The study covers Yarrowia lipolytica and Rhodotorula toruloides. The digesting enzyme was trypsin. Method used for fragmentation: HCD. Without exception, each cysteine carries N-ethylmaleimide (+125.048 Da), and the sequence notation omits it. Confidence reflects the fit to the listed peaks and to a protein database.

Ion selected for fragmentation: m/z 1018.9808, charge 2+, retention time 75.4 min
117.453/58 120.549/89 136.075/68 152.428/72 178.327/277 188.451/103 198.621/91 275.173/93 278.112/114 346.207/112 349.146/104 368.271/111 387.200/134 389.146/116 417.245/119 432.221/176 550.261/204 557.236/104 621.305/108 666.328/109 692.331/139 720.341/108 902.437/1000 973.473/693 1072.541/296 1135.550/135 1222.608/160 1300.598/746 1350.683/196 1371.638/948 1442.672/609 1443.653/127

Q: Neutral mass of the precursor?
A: The value is 2035.947 Da, the product of (m/z − 1.00728) and 2.

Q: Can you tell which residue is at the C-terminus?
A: Lysine, symbol K.

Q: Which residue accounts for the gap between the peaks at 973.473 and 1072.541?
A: Gap of 99.068 observed, consistent with residue mass 99.068 for valine (V).

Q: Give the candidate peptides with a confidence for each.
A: FGLNYAACVAPQMEAAQK
Match probability: 99%
Also possible: none

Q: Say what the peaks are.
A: 136.075 (immonium Y) | 275.173 (y2) | 278.112 (internal-NY) | 346.207 (y3) | 389.146 (internal-QME) | 417.245 (y4) | 432.221 (b4) | 557.236 (internal-PQMEA) | 666.328 (b6) | 720.341 (b7-NH3) | 902.437 (y8) | 973.473 (y9) | 1072.541 (y10) | 1300.598 (y11) | 1371.638 (y12) | 1442.672 (y13)

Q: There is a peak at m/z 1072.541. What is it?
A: It is y10 at m/z 1072.541: the last 10 residues (VAPQMEAAQK), charge 1+.

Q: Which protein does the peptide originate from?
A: branched-chain-amino-acid transaminase (RHTO0S_28e00848g, A0A061BJJ1, Rhodotorula toruloides), residues 208 to 225; number of other genes with the same peptide: 1.

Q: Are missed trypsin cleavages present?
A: There are none.

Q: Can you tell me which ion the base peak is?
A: The peak at m/z 902.437 is the ion y8, which here means the last 8 residues (PQMEAAQK), charge 1+.